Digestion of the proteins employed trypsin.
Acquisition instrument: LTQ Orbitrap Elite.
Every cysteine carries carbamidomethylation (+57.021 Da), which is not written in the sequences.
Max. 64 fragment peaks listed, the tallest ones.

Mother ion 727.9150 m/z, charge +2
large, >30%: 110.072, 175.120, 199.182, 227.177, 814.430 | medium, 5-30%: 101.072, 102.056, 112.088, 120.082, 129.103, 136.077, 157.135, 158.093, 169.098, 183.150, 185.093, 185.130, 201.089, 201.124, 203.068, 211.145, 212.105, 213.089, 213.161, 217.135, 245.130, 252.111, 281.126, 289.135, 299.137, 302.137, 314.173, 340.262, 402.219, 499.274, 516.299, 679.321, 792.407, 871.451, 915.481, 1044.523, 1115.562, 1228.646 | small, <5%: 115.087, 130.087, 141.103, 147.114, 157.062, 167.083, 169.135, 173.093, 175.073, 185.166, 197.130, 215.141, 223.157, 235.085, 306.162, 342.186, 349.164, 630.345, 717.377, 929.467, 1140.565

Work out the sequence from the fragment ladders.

Precursor m/z 727.9150, charge 2+, neutral mass 1453.815 Da.

y series read C-terminus first; origin at water plus a proton (19.018):
y1 175.120: +156.102 = R
y2 306.162: +131.042 = M
y4 516.299: +210.137 = a mass that would fit L/I + P
y5 630.345: +114.046 = N
y6 717.377: +87.032 = S
y7 814.430: +97.053 = P
y8 915.481: +101.051 = T
y9 1044.523: +129.042 = E
y10 1115.562: +71.039 = A
y11 1228.646: +113.084 = L/I
Remainder from the last y ion to MH+: 226.18 = maybe L/I + L/I

Reading from the N-terminal end, the b series starts at a proton (1.007):
b2 227.177: +226.170 = maybe L/I + L/I
b3 340.262: +113.085 = L/I

So far the sequence reads <gap 226.170>LAETPSN<gap 210.137>MR, with masses in place of the unread parts. L stands for leucine or isoleucine, which have the same mass.

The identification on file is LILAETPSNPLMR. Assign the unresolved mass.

LI accounts for the 226.170 gap (calc. 226.168).
PL accounts for the 210.137 gap (calc. 210.137).
Its calculated mass is 1453.796 Da, and the precursor gives 1453.815.

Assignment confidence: secure, 99%
Fragment matches: imm(E) at 102.056, imm(R-NH3) at 112.088, internal LA-CO at 157.135, y1-NH3+ at 158.093, internal PS-H2O at 167.083, internal AE-CO at 173.093, y1+ at 175.120, internal PL-CO at 183.150, internal PS at 185.093, internal LA at 185.130, a2+ at 199.182, internal AE at 201.089, internal PL at 211.145, internal NP at 212.105, b2+ at 227.177, internal PSN-H2O at 281.126, y2-NH3+ at 289.135, internal PSN at 299.137, internal AET at 302.137, y2+ at 306.162, internal LAE at 314.173, b3+ at 340.262, internal PLM at 342.186, y3-NH3+ at 402.219, y4-NH3+ at 499.274, y4+ at 516.299, y5+ at 630.345, y6+ at 717.377, y7+ at 814.430, y8+ at 915.481, y9+ at 1044.523, y10+ at 1115.562, y11+ at 1228.646